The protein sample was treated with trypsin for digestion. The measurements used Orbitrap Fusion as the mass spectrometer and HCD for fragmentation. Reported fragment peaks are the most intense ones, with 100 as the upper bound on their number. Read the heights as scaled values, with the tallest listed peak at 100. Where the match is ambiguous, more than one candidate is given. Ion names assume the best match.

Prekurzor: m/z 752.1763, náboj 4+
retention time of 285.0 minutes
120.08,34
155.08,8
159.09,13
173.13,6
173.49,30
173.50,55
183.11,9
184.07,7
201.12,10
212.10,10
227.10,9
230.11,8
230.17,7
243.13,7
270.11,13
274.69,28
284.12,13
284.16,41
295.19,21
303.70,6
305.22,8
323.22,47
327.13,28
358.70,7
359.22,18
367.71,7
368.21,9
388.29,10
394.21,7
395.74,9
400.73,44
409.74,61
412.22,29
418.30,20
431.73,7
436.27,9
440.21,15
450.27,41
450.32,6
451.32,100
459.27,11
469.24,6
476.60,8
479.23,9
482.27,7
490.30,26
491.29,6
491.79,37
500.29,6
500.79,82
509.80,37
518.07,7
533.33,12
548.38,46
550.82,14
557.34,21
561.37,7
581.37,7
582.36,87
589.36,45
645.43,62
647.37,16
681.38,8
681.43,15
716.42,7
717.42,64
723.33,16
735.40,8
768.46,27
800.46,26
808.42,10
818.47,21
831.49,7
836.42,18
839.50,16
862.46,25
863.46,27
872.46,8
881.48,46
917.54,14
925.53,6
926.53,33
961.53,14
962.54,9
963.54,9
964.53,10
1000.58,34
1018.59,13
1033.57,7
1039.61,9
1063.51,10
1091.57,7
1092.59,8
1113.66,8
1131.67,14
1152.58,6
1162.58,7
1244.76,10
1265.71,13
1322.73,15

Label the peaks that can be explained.
  270.11 int. PGD
  284.12 int. GPE
  305.22 whole tag
  327.13 int. PGDG
  440.21 int. PGDGI
  451.32 y1+
  490.30 b3+
  561.37 a4+
  582.36 y2+
  589.36 b4+
  681.43 y3+
  717.42 b5+
  768.46 y4+
  800.46 b6-H2O+
  818.47 b6+
  839.50 y5+
  872.46 y15-H2O++
  881.48 y15++
  917.54 b7+
  926.53 y6+
  1000.58 b8-H2O+
  1018.59 b8+
  1039.61 y7+
  1113.66 b9-H2O+
  1131.67 b9+
  1244.76 b10+
  1265.71 y9+
  1322.73 y10+

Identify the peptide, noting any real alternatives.
(tmtpro)-AGGVQTVTLIPGDGIGPEISASVMK(tmtpro)
Match confidence: 0.99
Alternative assignments: none in contention

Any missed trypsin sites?
No site was missed.

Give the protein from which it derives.
Isocitrate dehydrogenase [NAD] subunit alpha, mitochondrial (Idh3a, Q9D6R2), residues 28 to 52.

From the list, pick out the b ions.
b3, b4, b5, b6, b7, b8, b9 and b10.

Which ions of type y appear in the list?
y1, y2, y3, y4, y5, y6, y7, y9, y10 and y15.